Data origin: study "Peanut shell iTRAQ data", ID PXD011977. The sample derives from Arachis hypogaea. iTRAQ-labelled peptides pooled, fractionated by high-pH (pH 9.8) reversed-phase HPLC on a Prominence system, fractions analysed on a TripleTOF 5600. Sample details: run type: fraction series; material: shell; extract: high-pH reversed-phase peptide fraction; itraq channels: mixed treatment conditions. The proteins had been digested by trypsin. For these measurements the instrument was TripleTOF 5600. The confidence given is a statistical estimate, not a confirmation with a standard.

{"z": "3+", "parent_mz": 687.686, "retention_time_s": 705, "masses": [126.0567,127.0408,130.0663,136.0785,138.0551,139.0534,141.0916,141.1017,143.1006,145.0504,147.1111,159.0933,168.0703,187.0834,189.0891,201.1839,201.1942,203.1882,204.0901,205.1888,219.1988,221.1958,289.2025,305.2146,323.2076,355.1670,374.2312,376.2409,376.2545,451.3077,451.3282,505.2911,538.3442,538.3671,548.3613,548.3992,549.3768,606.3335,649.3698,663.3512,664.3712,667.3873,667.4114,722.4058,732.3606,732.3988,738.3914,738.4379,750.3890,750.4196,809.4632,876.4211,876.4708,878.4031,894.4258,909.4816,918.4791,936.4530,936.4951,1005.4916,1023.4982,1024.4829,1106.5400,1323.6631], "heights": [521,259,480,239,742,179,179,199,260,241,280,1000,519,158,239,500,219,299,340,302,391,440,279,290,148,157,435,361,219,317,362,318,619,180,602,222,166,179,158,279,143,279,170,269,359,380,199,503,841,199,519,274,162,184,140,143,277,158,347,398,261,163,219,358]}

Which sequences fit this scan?
[iTRAQ8plex]-AETGSWSTQAAESK[iTRAQ8plex] (confidence 99%)

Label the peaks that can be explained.
ion	m/z
y1+	451.3077
y2+	538.3442
y3+	667.3873
y4+	738.4379
y5+	809.4632
b1+	376.2545
b2+	505.2911
b3+	606.3335
b4+	663.3512
b5+	750.3890
b6+	936.4530
b7+	1023.4982
b10+	1323.6631
y3-H2O+	649.3698
b6-H2O+	918.4791
b7-H2O+	1005.4916
b8-H2O+	1106.5400
immonium W	159.0933

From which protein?
Methyltransferase (Ahy_A10g048378, A0A445B4Z9), residues 225 to 238 (shared; other genes: 1).

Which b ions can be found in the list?
b1, b2, b3, b4, b5, b6, b7 and b10.

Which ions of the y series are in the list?
y1, y2, y3, y4 and y5.